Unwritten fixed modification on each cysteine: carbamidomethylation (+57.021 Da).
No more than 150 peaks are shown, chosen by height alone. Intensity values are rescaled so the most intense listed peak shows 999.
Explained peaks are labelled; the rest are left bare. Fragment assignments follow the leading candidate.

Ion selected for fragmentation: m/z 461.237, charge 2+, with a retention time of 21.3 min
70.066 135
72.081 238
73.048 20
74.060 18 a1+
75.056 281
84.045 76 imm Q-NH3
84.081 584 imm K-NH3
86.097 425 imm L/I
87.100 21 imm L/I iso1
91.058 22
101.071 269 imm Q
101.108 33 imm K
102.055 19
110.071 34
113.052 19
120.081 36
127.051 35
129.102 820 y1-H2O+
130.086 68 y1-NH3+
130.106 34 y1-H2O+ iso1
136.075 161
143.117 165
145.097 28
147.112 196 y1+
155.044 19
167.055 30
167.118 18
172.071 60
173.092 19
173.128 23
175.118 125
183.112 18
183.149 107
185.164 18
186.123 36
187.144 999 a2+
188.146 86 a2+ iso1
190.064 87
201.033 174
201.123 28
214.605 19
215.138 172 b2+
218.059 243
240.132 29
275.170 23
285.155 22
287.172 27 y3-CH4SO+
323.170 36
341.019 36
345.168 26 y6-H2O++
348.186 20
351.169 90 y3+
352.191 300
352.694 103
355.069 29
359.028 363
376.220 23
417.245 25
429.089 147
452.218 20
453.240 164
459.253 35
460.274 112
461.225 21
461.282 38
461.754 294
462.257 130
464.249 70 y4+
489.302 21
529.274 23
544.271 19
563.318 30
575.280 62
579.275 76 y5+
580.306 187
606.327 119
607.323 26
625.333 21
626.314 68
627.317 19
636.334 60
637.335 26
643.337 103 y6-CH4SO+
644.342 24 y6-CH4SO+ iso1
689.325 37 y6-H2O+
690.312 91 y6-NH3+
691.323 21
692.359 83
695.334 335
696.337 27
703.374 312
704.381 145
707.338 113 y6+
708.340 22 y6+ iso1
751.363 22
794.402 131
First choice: TIQDIGM(ox)K
Assignment confidence: very strong
Mods: oxidation on M7 | Cleavages seen: 5 of 7 | From protein: Mitochondrial-processing peptidase subunit beta (100115333, A0A7M6UG10) | Residues: 437-444 | Species: Nasonia vitripennis | Neutral mass: 920.459 Da | Stretches of unproven order: T1-I2, G6-M7

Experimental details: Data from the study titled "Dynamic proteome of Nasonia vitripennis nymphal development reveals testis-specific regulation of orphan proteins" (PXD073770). Species sampled: Nasonia vitripennis. The proteins had been digested by trypsin. Spectra from Q Exactive HF.